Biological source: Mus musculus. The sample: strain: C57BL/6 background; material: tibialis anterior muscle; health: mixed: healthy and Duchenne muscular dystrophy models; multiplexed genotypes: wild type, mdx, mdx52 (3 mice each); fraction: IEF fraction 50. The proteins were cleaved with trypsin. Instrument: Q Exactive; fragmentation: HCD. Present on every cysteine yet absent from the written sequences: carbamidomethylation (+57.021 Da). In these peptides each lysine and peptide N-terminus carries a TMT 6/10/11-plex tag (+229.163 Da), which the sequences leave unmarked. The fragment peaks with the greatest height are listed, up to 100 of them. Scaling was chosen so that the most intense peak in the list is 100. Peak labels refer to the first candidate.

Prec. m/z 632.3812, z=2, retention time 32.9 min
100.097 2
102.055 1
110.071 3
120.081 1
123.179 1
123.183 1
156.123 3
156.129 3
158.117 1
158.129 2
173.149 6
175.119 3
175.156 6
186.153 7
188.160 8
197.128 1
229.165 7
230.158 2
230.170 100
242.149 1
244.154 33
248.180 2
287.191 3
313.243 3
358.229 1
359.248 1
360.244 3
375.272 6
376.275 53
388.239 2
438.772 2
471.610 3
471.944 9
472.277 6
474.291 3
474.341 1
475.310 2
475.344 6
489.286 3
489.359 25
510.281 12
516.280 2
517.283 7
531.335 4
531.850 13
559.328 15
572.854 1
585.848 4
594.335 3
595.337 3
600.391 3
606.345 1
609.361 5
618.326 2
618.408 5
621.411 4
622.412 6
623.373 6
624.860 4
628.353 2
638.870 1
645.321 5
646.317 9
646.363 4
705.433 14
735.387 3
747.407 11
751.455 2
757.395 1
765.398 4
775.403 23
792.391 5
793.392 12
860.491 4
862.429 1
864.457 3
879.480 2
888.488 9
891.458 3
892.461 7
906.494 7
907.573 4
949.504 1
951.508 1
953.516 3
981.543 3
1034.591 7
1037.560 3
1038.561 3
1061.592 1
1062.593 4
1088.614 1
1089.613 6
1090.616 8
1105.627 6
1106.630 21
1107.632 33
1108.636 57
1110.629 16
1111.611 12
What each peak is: y_1 +K 376.28, y_2 +L 489.36, y_3 +E 618.41, y_4 +S 705.43, b_3 +LSE 559.33, b_4 +S 646.36, b_5 +E 775.40, b_6 +L 888.49, y_1-NH3 359.25, y_3-H2O 600.39, b_4-H2O 628.35, b_5-H2O 757.40, a_3 531.34, a_5 747.41, a_6 860.49, prec-H2O++ 623.37, imm E 102.06, whole tag 230.17
Possible peptides:
  LSESELK, probability 0.75
Precursor neutral mass: 1262.748 Da